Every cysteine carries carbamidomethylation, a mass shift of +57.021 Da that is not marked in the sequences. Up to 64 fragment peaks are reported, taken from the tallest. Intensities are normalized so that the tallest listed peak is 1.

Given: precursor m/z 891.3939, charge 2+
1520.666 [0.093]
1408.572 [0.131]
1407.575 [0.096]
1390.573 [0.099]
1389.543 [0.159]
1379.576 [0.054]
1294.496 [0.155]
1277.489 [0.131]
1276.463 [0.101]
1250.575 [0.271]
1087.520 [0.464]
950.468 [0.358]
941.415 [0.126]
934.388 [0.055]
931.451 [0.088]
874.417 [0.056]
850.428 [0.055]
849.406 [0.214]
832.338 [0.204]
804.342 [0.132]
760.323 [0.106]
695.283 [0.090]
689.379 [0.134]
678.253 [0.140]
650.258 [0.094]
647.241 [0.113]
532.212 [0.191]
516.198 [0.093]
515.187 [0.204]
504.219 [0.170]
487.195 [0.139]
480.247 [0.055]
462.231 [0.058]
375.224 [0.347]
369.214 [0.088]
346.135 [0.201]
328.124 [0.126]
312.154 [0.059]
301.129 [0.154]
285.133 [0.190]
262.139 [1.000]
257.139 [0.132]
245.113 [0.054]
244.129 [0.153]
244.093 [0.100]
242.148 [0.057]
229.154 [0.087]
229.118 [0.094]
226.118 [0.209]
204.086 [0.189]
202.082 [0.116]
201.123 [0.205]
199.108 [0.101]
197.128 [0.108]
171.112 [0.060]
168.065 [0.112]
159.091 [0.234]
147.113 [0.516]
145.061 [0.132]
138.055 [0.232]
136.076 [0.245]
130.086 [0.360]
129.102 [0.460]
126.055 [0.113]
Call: SGSNWYHTCGGSLIDK
ID confidence: probable
Mods: only the fixed ones; Elemental formula: C76H112N22O26S; Calculated monoisotopic mass: 1780.7839 Da; From protein: pancreatic elastase II (ela2l, Q7SZ51); Position in protein: 50-65; Organism: Danio rerio; Measured neutral mass: 1780.773 Da; Order not fixed by the main ion series: S1-G2, S3-N4, G10-S12
Ions assigned:
129.102  y1-H2O
130.086  y1-NH3
136.076  immonium Y
145.061  b2
147.113  y1
159.091  immonium W
201.123  internal SL
202.082  internal SN
229.118  internal ID
244.129  y2-H2O
245.113  y2-NH3
262.139  y2
301.129  internal NW
328.124  b4-H2O
346.135  b4
375.224  y3
504.219  a5
515.187  b5-NH3
532.212  b5
678.253  b6-NH3
689.379  y7
695.283  b6
804.342  a7
832.338  b7
849.406  y8
950.468  y9
1087.520  y10
1250.575  y11
1276.463  b12-H2O
1277.489  b12-NH3
1294.496  b12
1379.576  a13
1389.543  b13-H2O
1390.573  b13-NH3
1407.575  b13
1408.572  b13 M+1
1520.666  b14

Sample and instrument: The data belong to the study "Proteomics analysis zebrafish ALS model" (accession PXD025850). The sample material stems from Danio rerio. Sample details: material: whole larvae; time: 6 days post fertilization. Cleavage enzyme: trypsin. The instrument was Q Exactive.